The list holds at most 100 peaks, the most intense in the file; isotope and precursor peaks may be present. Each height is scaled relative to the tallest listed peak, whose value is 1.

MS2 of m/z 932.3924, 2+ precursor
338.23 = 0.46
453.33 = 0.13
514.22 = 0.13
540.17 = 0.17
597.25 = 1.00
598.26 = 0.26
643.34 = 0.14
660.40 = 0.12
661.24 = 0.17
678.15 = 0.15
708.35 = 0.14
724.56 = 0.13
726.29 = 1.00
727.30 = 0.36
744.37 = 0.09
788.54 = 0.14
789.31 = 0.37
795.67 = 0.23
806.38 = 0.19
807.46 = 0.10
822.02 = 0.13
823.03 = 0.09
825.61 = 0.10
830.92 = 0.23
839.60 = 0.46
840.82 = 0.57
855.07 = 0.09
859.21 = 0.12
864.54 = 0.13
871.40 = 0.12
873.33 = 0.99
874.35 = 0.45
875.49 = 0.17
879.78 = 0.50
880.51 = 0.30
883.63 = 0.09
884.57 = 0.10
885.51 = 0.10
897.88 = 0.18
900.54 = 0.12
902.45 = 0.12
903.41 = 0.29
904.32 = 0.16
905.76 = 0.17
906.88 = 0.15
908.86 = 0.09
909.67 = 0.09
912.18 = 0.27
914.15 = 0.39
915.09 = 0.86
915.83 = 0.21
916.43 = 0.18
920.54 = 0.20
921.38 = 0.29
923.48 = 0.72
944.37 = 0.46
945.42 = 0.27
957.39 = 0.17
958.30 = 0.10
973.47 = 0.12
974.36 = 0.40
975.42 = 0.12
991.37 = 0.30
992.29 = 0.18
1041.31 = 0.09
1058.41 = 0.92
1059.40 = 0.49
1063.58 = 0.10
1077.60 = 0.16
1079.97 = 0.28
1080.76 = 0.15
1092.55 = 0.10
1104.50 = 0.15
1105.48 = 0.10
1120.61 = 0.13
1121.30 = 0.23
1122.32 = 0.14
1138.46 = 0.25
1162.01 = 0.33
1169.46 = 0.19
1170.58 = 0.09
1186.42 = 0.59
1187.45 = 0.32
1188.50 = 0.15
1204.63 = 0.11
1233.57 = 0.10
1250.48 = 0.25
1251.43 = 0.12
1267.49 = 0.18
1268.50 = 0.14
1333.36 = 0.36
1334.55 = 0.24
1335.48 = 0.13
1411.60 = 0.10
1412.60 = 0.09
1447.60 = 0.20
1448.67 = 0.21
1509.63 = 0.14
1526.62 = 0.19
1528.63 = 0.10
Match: GETENFQNAFEGSDYR - very high
Calculated mass: 1862.7707 Da
Precursor error: -0.3 ppm
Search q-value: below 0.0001
Assigned peaks:
597.25 y5
726.29 y6
873.33 y7
1058.41 y9
923.48 precursor-H2O++
1186.42 y10
1059.40 y9 M+1
839.60 y14++
338.23 y2
944.37 y8
874.35 y7 M+1
974.36 b9-NH3
789.31 b7-NH3 or y13++
727.30 y6 M+1
1333.36 y11
1187.45 y10 M+1
991.37 b9
945.42 y8 M+1
598.26 y5 M+1
1138.46 b10
1250.48 b11-NH3
1334.55 y11 M+1
1448.67 y12 M+1
1447.60 y12
1526.62 b14
806.38 b7
1169.46 y10-NH3
1267.49 b11
992.29 b9 M+1
661.24 b6-NH3
540.17 y4
678.15 b6
1268.50 b11 M+1
514.22 b5-NH3
1251.43 b11-NH3 M+1
975.42 b9-NH3 M+1
807.46 b7 M+1
1411.60 b13
1170.58 y10-NH3 M+1
1412.60 b13 M+1

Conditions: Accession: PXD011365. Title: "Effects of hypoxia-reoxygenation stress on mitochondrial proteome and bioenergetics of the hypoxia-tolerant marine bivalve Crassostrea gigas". The sample is from Magallana gigas. Recorded for this sample: material: gill mitochondria; extract: phosphoprotein-enriched mitochondrial proteins. The peptides come from proteins digested with trypsin. Fragmented using CID. Fragment m/z values are accurate only to about 0.5.